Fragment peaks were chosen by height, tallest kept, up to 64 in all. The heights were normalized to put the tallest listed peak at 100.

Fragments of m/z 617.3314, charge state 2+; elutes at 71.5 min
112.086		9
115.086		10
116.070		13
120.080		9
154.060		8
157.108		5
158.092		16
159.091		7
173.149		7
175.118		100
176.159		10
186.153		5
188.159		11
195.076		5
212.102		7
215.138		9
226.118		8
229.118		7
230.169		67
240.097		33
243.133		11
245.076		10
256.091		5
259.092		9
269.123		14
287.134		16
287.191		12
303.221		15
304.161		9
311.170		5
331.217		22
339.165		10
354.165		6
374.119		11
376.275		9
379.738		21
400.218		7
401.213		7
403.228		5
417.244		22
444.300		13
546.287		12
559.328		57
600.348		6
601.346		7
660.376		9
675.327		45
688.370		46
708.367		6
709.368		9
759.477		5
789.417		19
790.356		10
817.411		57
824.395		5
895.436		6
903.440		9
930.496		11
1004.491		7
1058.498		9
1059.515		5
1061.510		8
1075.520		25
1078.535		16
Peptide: [TMT6plex]-TIDEELER
Confidence: 99%
Modified residues: a TMT 6/10/11-plex tag on the N-terminus
Chemical formula: C49[13C]4H89N12[15N]O20
Theoretical neutral mass: 1232.6451 Da
Error: +2.5 ppm
Bond coverage: 7 of 7
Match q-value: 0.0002
Protein match: Thioredoxin-related transmembrane protein 2 (TMX2, Q9Y320)
Location: 145-152
Organism: Homo sapiens
Residues whose order the peaks leave open: none
Fragment annotation: 112.086 is immonium R-NH3, 157.108 is y1-H2O, 158.092 is y1-NH3, 175.118 is y1, 215.138 is internal EL-CO, 229.118 is internal ID, 230.169 is tag ion, 243.133 is internal EL, 245.076 is internal DE, 259.092 is internal EE, 287.134 is y2-NH3, 303.221 is a1, 304.161 is y2, 331.217 is b1, 374.119 is internal DEE, 400.218 is y3-NH3, 417.244 is y3, 444.300 is b2, 546.287 is y4, 559.328 is b3, 660.376 is a4, 675.327 is y5, 688.370 is b4, 789.417 is a5, 790.356 is y6, 817.411 is b5, 903.440 is y7, 930.496 is b6

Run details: The sample derives from Homo sapiens. Conditions of this sample: strain: MIA PaCa-2; material: cells. Proteolytic enzyme: trypsin. The instrument in this experiment was Q Exactive.